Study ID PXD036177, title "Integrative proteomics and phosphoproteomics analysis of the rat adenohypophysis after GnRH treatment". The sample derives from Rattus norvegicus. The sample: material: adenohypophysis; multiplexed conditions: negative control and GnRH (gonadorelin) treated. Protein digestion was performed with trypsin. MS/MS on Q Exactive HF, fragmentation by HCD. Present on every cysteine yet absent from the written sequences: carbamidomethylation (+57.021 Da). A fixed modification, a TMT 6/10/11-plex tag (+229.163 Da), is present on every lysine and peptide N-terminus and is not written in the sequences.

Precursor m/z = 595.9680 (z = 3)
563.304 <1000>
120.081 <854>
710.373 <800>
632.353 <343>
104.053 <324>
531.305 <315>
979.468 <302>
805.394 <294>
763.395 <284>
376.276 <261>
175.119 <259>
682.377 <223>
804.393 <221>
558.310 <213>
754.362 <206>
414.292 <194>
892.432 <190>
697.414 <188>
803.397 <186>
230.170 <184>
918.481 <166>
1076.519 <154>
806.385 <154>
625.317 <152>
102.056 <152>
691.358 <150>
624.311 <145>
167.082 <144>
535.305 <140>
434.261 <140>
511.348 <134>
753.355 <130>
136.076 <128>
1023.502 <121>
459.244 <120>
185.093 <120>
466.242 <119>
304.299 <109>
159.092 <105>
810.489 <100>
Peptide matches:
* GFEFPSEMTGIWR, probability 99%
Mods: only the fixed ones
Elemental formula: C80[13C]4H121N18[15N]O22S
Theoretical neutral mass: 1784.8759 Da
Matched intensity: 65%
Bonds covered: 9 of 12
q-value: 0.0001
Taxon: Rattus norvegicus
Identified fragments:
563.30	b3
120.08	immonium F
710.37	b4
632.35	y5
104.05	immonium M
531.31	y4
979.47	y8
763.40	y6
175.12	y1
682.38	a4
892.43	y7
230.17	tag ion
1076.52	y9
102.06	immonium E
167.08	internal PS-H2O
535.31	a3
434.26	b2
1023.50	b7
185.09	internal PS
159.09	immonium W